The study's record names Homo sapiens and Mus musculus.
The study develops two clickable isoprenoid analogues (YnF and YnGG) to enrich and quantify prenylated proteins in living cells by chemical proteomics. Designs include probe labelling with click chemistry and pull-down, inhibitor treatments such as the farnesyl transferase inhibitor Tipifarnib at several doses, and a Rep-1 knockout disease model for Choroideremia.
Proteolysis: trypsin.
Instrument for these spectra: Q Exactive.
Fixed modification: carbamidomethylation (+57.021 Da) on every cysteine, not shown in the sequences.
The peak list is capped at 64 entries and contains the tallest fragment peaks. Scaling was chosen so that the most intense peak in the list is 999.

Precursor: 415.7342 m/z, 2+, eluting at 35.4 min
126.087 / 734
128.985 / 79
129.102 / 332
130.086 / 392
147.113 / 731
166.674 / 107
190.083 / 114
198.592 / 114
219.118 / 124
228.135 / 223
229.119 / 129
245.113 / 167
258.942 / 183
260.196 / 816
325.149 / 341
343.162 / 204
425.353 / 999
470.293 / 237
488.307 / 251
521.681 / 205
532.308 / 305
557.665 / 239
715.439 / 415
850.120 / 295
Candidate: DINDLLK
ID confidence: 40%
Close rivals: DINDILK (40%); INDLDLK (15%)
Measured neutral mass: 829.454 Da
What each peak is (best match):
126.087 / 734 (unknown)
128.985 / 79 (unknown)
129.102 / 332 (y1-18)
130.086 / 392 (y1-17)
147.113 / 731 (y1)
166.674 / 107 (unknown)
190.083 / 114 (unknown)
198.592 / 114 (unknown)
219.118 / 124 (unknown)
228.135 / 223 (int(IN))
229.119 / 129 (b2)
245.113 / 167 (unknown)
258.942 / 183 (unknown)
260.196 / 816 (y2)
325.149 / 341 (b3-18)
343.162 / 204 (b3)
425.353 / 999 (unknown)
470.293 / 237 (y4-18)
488.307 / 251 (y4)
521.681 / 205 (unknown)
532.308 / 305 (unknown)
557.665 / 239 (unknown)
715.439 / 415 (y6)
850.120 / 295 (unknown)